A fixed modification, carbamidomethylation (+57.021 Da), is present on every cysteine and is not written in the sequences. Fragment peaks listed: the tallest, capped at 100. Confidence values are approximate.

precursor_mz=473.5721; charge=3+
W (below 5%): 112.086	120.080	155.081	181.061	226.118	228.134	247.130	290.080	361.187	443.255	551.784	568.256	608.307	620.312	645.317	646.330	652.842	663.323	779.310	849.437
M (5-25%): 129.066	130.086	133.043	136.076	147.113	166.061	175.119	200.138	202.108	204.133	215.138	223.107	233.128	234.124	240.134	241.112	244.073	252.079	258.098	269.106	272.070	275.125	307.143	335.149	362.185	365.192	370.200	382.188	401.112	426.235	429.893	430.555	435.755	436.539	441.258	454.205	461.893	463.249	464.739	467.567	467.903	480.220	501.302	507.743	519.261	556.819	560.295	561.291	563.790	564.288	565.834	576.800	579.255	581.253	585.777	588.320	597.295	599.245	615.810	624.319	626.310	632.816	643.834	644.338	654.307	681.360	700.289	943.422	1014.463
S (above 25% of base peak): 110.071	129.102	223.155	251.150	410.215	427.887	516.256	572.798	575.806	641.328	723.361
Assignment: HHLPDRSQLCR 99%
Mods: only the fixed ones
Theoretical neutral mass: 1417.6997 Da
Matched intensity: 39%
Bonds covered: 7 of 10
Precursor neutral mass: 1417.694 Da
Assigned peaks:
m/z 572.798: y9²⁺
m/z 516.256: y8²⁺
m/z 641.328: y10²⁺
m/z 110.071: H immonium
m/z 427.887: y10³⁺
m/z 410.215: y6²⁺
m/z 275.125: b2
m/z 175.119: y1
m/z 467.903: parent-NH3³⁺
m/z 370.200: b3-H2O
m/z 507.743: y8-NH3²⁺
m/z 564.288: y9-NH3²⁺
m/z 133.043: C(cam) immonium
m/z 335.149: y2
m/z 632.816: y10-NH3²⁺
m/z 467.567: parent-H2O³⁺
m/z 563.790: y9-H2O²⁺
m/z 663.323: y5
m/z 112.086: R-NH3 immonium
m/z 247.130: a2
m/z 645.317: y5-H2O

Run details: Conditions of this sample: run type: standard. The fragments were produced by HCD. Material: synthetic peptides.